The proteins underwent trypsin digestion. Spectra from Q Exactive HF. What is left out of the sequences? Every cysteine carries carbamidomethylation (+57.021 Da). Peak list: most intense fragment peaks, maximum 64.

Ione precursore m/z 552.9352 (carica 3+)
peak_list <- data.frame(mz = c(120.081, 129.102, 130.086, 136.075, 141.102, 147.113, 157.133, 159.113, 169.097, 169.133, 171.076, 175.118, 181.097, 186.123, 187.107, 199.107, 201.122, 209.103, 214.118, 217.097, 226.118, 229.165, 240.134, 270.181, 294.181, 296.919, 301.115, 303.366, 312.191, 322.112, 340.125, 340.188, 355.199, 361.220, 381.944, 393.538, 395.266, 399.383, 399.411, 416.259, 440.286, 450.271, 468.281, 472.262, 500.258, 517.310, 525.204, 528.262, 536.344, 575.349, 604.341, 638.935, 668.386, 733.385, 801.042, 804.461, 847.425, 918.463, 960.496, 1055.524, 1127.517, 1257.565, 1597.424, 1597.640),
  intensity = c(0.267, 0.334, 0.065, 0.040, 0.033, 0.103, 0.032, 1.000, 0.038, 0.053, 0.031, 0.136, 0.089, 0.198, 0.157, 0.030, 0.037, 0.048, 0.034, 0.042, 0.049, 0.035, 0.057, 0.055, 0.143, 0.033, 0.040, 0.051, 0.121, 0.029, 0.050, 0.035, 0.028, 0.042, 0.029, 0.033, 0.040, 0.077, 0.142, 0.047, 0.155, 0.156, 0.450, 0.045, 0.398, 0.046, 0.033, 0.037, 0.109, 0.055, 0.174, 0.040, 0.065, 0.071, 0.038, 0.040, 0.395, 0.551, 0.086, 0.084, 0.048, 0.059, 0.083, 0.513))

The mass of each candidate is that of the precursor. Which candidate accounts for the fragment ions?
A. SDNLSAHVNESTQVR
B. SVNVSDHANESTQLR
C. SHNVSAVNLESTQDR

B, that is, SVNVSDHANESTQLR. Number of matched b and y ions: 1 for A, 11 for B and 1 for C.

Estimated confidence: near certain
Fragment ions: 159.113 a2; 169.097 b2-18; 175.118 y1; 187.107 b2; 322.112 int(SDH-18); 340.125 int(SDH); 416.259 y3; 517.310 y4; 528.262 y9^2+; 604.341 y5; 733.385 y6; 847.425 y7; 918.463 y8; 1055.524 y9; 1257.565 y11